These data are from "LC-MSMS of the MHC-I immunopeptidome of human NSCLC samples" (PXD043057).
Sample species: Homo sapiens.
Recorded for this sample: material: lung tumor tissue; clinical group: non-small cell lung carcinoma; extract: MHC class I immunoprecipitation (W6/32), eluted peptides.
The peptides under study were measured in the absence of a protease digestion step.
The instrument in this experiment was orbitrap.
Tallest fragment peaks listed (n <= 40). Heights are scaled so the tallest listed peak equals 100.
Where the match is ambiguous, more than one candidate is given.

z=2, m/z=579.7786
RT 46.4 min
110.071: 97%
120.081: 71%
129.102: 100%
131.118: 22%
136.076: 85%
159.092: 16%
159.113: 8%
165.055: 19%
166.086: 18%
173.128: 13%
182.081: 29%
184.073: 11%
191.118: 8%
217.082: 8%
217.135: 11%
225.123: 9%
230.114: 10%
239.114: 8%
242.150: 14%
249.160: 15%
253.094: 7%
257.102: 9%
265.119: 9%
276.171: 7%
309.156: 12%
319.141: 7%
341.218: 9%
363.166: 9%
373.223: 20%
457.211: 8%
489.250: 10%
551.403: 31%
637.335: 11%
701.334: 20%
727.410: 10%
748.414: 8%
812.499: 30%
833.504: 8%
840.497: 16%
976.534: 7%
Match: IQTDPFKM[+15.9949]Y
How sure: 99%
Monoisotopic mass: 1157.5427 Da
Intensity explained: 34%
Bonds covered: 4 of 8
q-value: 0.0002
Protein: Microtubule-associated protein 4 (MAP4, P27816)
Protein positions: 136-144
Explained peaks: 120.08 [immonium F]; 136.08 [immonium Y]; 182.08 [y1]; 225.12 [b2-NH3]; 242.15 [b2]; 265.12 [y2-CH4SO]; 373.22 [internal PFK]; 457.21 [y3]; 637.34 [y5-CH4SO]; 701.33 [y5]